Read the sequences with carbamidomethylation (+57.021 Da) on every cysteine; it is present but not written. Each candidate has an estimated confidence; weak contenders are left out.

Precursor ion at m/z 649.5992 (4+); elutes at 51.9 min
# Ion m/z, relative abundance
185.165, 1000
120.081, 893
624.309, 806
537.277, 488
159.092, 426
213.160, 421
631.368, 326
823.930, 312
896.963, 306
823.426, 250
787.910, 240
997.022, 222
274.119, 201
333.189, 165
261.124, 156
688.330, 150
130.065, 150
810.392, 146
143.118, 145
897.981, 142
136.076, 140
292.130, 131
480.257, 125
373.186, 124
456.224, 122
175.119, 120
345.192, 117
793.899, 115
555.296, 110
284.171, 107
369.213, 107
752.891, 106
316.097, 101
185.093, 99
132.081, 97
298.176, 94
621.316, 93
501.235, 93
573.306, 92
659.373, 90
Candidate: LVFGSVSLFAAENEQMLKPHLHK, 0.90
Elemental formula: C119H187N31O32S
Monoisotopic mass: 2594.3679 Da
Precursor error: -0.1 ppm
Explained intensity: 48%
Protein: Transformation/transcription domain-associated protein (TRRAP, Q9Y4A5)
Precursor neutral mass: 2594.368 Da
Annotated peaks: 120.081: immonium F, 185.165: a(2), 213.160: b(2), 274.119: int. FGS-18, 284.171: y(2), 292.130: int. FGS, 631.368: y(5), 787.910: y(13)(2+), 823.426: y(14)(2+), 823.930: y(14)(2+) 13C, 896.963: y(15)(2+), 997.022: y(17)(2+)

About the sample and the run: This one is from Homo sapiens. Proteins were subjected to digestion with trypsin. Fragmented using HCD.